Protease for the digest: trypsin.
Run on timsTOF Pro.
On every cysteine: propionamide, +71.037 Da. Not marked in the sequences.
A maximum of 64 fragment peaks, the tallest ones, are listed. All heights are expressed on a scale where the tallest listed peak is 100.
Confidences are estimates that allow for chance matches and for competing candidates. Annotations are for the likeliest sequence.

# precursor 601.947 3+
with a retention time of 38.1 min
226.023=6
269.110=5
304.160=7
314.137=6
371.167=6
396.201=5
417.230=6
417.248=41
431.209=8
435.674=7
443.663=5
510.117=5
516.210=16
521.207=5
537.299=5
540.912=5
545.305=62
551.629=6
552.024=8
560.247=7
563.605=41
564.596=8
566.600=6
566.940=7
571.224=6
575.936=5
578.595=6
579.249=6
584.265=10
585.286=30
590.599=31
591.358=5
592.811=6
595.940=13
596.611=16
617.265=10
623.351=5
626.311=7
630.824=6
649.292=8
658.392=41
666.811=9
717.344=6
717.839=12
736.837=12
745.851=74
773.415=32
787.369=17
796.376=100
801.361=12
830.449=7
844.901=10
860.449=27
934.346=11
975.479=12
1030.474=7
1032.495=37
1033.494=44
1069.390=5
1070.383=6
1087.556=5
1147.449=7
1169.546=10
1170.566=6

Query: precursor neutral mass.
Neutral mass = 3 × (m/z − 1.00728) = 1802.819 Da.

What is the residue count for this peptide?
Peptide length = 16 residues.

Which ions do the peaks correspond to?
y2 +ER = 304.160; y3 +L = 417.248; y4 +Q = 545.305; y5 +L = 658.392; y6 +D = 773.415; y7 +S = 860.449; y8 +D = 975.479; y9 +G = 1032.495; y10 +H = 1169.546; y10++ = 585.286; y11++ +Y = 666.811; y12++ +T = 717.344; y13++ +G = 745.851; y14++ +T = 796.376; y15++ +P = 844.901; y15+++ = 563.605; b3 +DPT = 314.137; b10++ = 516.210; y13-H2O++ = 736.837; y14-H2O++ = 787.369; b6-H2O = 617.265; precursor-H2O+++ = 595.940; y9 M+1 = 1033.494

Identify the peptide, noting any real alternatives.
DPTGTYHGDSDLQLER (confident, 99%)